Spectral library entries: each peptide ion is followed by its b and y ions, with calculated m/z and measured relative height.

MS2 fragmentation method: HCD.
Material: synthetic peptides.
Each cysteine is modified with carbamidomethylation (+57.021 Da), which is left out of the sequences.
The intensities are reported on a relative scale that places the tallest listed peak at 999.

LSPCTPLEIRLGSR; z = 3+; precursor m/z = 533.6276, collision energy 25
201.123 <218> [b2] / 298.176 <1> [b3]
319.172 <1> [y3] / 351.224 <105> [y6 2+]
415.746 <2> [y7 2+] / 432.257 <4> [y4]
458.207 <3> [b4] / 472.288 <3> [y8 2+]
520.814 <146> [y9 2+] / 571.338 <219> [y10 2+]
651.353 <164> [y11 2+] / 699.880 <999> [y12 2+]
701.442 <4> [y6] / 743.396 <60> [y13 2+]

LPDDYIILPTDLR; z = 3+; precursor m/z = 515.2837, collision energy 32
175.119 <999> [y1] / 211.144 <84> [b2]
288.203 <755> [y2] / 301.169 <78> [y5 2+]
601.330 <366> [y5] / 604.261 <551> [b5]
717.345 <661> [b6] / 830.429 <284> [b7]

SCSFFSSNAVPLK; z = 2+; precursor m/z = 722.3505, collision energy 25
147.113 <64> [y1] / 248.070 <305> [b2]
260.197 <25> [y2] / 335.102 <140> [b3]
357.250 <999> [y3] / 456.318 <86> [y4]
481.769 <8> [y9 2+] / 482.170 <52> [b4]
527.355 <23> [y5] / 629.239 <51> [b5]
641.398 <35> [y6] / 678.834 <14> [y12 2+]
716.271 <15> [b6] / 728.430 <99> [y7]
803.303 <7> [b7] / 815.462 <355> [y8]
962.531 <400> [y9] / 988.383 <78> [b9]
1087.451 <109> [b10] / 1109.599 <190> [y10]
1196.631 <417> [y11] / 1297.588 <6> [b12]

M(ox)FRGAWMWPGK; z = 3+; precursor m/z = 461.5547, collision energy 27
147.113 <128> [y1] / 151.097 <17> [y3 2+]
204.134 <157> [y2] / 254.620 <15> [b4 2+]
290.139 <77> [b5 2+] / 301.187 <999> [y3]
309.657 <34> [y5 2+] / 383.179 <86> [b6 2+]
402.697 <46> [y6 2+] / 448.699 <25> [b7 2+]
451.212 <17> [b3] / 487.266 <492> [y4]
508.234 <16> [b4] / 541.739 <16> [b8 2+]
544.777 <45> [y9 2+] / 579.271 <326> [b5]
618.307 <350> [y5] / 618.311 <350> [y10 2+]
765.350 <340> [b6] / 804.386 <75> [y6]
896.391 <249> [b7] / 1082.470 <14> [b8]

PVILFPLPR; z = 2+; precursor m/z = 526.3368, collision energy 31
175.119 <46> [y1] / 197.128 <907> [b2]
272.172 <49> [y2] / 310.213 <593> [b3]
315.192 <32> [y5 2+] / 385.256 <16> [y3]
423.297 <215> [b4] / 428.276 <14> [y7 2+]
482.309 <732> [y4] / 570.365 <59> [b5]
629.377 <685> [y5] / 742.461 <756> [y6]
855.545 <999> [y7] / 954.614 <169> [y8]

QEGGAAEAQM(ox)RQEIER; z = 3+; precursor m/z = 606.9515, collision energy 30
175.119 <98> [y1] / 258.108 <128> [b2]
304.162 <11> [y2] / 315.130 <13> [b3]
415.728 <29> [y6 2+] / 417.246 <68> [y3]
489.245 <46> [y7 2+] / 553.275 <101> [y8 2+]
588.793 <460> [y9 2+] / 653.314 <645> [y10 2+]
674.347 <13> [y5] / 688.833 <999> [y11 2+]
724.352 <230> [y12 2+] / 752.862 <181> [y13 2+]
781.373 <871> [y14 2+] / 845.894 <127> [y15 2+]

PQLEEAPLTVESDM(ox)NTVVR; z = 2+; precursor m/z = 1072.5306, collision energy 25
175.119 <59> [y1] / 226.119 <296> [b2]
339.203 <207> [b3] / 468.245 <224> [b4]
597.288 <247> [b5] / 668.325 <668> [b6]
735.382 <52> [y6] / 738.872 <39> [y13 2+]
878.462 <46> [b8] / 937.441 <58> [y8]
979.509 <44> [b9] / 1066.483 <235> [y9]
1078.578 <44> [b10] / 1165.552 <141> [y10]
1266.599 <165> [y11] / 1379.683 <34> [y12]
1476.736 <999> [y13] / 1547.773 <216> [y14]
1805.859 <37> [y16] / 1918.943 <39> [y17]